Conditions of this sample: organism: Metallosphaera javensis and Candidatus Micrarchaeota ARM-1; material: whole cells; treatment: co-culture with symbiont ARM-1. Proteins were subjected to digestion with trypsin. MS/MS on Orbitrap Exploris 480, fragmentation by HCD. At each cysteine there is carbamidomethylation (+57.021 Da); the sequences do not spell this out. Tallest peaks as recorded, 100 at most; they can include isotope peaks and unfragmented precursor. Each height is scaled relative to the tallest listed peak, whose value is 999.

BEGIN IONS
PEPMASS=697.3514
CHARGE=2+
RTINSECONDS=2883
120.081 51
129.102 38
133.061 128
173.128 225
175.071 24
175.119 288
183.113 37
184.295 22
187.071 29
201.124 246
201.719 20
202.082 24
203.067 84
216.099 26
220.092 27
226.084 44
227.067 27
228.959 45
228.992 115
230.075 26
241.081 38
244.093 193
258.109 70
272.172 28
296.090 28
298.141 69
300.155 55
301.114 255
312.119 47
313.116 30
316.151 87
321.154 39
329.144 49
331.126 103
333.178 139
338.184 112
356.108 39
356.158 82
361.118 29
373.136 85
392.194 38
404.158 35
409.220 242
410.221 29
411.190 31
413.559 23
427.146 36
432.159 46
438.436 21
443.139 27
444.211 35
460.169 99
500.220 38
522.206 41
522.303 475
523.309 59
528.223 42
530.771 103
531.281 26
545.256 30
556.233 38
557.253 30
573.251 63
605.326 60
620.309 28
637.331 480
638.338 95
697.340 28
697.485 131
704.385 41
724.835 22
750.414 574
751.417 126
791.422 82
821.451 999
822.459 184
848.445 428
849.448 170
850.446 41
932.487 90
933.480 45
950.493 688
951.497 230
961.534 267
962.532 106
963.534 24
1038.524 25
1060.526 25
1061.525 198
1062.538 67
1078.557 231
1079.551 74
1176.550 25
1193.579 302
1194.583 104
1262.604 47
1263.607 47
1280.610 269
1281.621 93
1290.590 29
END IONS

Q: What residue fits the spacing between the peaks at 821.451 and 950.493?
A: The difference is 129.042, which corresponds to glutamate (E), residue mass 129.043.

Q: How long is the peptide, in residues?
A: 12 residues long.

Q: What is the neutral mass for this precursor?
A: 1392.688 Da, from (m/z − 1.00728) × 2.

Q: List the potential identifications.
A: LSDQEALDIAYR
Probability correct: 0.99

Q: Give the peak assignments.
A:
- y7+, 821.451
- y8+, 950.493
- y6+, 750.414
- y5+, 637.331
- y4+, 522.303
- y10+, 1193.579
- y1+, 175.119
- y11+, 1280.610
- b2+, 201.124
- y3+, 409.220
- y9+, 1078.557
- y8+ M+1, 951.497
- a2+, 173.128
- y9-NH3+, 1061.525
- int. DQ, 244.093
- y7+ M+1, 822.459
- y6+ M+1, 751.417
- y2+, 338.184
- y10+ M+1, 1194.583
- y9-H2O++, 530.771
- int. SDQ, 331.126
- int. SDQE, 460.169
- y5+ M+1, 638.338
- y11+ M+1, 1281.621
- y8-H2O+, 932.487
- b3+, 316.151
- int. DQE, 373.136
- int. SD, 203.067
- y9+ M+1, 1079.551
- int. QE, 258.109
- b3-H2O+, 298.141
- b5+, 573.251
- y4+ M+1, 523.309
- int. ALD, 300.155
- int. QEA, 329.144
- y11-H2O+ M+1, 1263.607
- y11-H2O+, 1262.604
- y2-NH3+, 321.154
- y3-NH3+, 392.194
- b2-H2O+, 183.113
- b4+, 444.211
- a5+, 545.256
- int. SDQ-H2O, 313.116
- y3+ M+1, 410.221
- y5-NH3+, 620.309
- int. DQ-CO, 216.099
- y10-NH3+, 1176.550
- int. SD-CO, 175.071

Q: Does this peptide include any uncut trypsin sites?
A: It has none.

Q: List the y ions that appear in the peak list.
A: y1, y2, y3, y4, y5, y6, y7, y8, y9, y10 and y11.